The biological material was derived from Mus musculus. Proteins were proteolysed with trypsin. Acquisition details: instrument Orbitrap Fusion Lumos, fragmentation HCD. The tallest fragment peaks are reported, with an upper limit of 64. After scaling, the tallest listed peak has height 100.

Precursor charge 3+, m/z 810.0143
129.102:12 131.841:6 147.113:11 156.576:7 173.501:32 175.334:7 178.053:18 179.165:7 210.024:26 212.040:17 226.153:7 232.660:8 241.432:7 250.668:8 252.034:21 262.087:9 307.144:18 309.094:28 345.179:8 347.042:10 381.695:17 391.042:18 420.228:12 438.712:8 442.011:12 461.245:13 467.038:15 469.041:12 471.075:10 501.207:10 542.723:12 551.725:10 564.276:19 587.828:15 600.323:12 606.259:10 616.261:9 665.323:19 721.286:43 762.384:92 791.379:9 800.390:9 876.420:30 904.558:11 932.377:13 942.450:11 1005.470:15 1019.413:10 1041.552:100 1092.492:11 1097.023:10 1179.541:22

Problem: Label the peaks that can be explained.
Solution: {"y1": 147.113, "y2": 307.144, "y3": 420.228, "y5": 564.276, "y6": 665.323, "y7": 762.384, "y7²⁺": 381.695, "y8": 876.420, "y8²⁺": 438.712, "y9": 1005.470, "y10": 1092.492, "y11": 1179.541, "b3": 345.179, "b5": 606.259, "b6": 721.286, "b8": 932.377, "b9": 1019.413, "y1-H2O": 129.102, "b9-H2O²⁺": 501.207, "b10-H2O²⁺": 551.725, "internal TC(+57.02)": 262.087, "internal PNSTES": 616.261}

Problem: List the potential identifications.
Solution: DKTC(+57.02)TDPNSTESSENPTGSLC(+57.02)K - 0.99

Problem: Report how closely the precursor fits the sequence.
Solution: m/z (calc) = 810.0128; error = +1.8 ppm.

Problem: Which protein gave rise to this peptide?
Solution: Formin-binding protein 4 (Fnbp4, Q6ZQ03), residues 660 to 681.

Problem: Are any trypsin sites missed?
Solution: No cut occurred after K2, so the count is 1.

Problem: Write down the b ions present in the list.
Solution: b3, b5, b6, b8 and b9.